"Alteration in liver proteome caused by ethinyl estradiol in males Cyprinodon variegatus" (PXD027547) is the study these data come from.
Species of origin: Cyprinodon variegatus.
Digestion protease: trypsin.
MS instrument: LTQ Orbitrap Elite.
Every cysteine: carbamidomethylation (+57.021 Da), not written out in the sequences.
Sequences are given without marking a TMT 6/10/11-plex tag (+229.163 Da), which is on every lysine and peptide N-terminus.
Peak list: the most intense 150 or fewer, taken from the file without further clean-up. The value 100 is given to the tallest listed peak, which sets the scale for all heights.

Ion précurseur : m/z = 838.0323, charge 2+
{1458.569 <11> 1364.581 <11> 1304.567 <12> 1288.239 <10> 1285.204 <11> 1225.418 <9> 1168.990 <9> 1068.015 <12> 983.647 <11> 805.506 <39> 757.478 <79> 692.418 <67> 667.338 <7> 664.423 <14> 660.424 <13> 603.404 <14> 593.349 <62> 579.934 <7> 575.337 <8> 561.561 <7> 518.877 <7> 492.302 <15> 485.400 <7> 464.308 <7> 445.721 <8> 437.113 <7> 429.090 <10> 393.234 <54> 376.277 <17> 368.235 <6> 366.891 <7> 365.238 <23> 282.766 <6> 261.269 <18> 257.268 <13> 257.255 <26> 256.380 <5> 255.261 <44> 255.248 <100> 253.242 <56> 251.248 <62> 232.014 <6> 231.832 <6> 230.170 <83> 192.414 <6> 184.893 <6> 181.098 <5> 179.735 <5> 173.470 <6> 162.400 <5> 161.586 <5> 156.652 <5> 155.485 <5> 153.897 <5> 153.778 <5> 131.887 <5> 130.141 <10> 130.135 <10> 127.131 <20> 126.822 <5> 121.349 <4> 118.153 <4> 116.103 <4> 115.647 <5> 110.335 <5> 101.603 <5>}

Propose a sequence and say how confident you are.
YVTVILPGLNK
Match confidence: firm

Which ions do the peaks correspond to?
376.277 → y1
603.404 → y3
660.424 → y4
757.478 → y5
983.647 → y7
393.234 → b1
492.302 → b2
593.349 → b3
692.418 → b4
805.506 → b5
575.337 → b3-H2O
365.238 → a1
464.308 → a2
664.423 → a4
230.170 → intact tag
127.131 → reporter ion
130.135 → reporter ion
130.141 → reporter ion

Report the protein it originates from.
Si:ch211-215k15.4 (A0A3Q2DAT1), residues 145 to 155.

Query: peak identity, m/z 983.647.
The peak at m/z 983.647 is the ion y7, which here means the last 7 residues (ILPGLNK), charge 1+.

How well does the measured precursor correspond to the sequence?
The calculated m/z equals 838.0316; accordingly, the error equals +0.9 ppm.

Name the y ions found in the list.
y1, y3, y4, y5 and y7.